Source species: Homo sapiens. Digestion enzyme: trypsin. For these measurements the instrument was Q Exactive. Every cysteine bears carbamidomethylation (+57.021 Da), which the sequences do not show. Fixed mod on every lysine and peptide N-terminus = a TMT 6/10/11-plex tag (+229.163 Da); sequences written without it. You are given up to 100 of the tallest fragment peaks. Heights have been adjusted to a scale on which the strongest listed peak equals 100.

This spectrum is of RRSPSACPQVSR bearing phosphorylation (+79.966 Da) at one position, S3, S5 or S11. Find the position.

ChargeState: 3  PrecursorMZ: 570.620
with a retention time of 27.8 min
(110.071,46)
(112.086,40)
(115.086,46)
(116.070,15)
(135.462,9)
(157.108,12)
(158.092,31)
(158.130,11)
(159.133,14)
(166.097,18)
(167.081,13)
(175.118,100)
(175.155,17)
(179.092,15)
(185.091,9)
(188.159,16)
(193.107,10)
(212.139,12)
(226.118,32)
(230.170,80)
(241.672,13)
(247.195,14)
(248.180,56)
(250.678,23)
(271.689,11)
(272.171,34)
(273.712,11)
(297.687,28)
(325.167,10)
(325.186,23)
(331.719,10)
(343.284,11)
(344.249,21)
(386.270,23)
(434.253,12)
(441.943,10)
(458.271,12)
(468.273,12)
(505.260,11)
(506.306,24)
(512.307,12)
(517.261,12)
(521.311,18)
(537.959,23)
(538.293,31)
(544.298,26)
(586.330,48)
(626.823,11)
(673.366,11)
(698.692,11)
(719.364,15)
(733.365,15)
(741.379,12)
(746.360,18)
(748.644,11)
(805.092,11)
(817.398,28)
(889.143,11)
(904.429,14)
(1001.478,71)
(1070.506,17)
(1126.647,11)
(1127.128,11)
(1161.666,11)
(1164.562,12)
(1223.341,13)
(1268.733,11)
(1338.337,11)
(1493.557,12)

The site is S3, that is, RRS[Phospho]PSACPQVSR. Evidence: y8+ at 904.429 and y9+ at 1001.478. Fits S3. Does not fit S5. A fit to y5+ at 586.330, y7+ at 817.398 and y9+ at 1001.478 is obtained with S3 and not with S11.

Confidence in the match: near certain
Annotation: {"imm. R-NH3": 112.086, "y1-H2O+": 157.108, "y1-NH3+": 158.092, "y1+": 175.118, "intact tag": 230.170, "b2++": 271.689, "internal PQV": 325.186, "b1+": 386.270, "precursor-H3PO4+++": 537.959, "precursor-H3PO4+++ 13C": 538.293, "y5+": 586.330, "y6+": 746.360, "y7+": 817.398, "y8+": 904.429, "y9+": 1001.478, "y10-H3PO4+": 1070.506}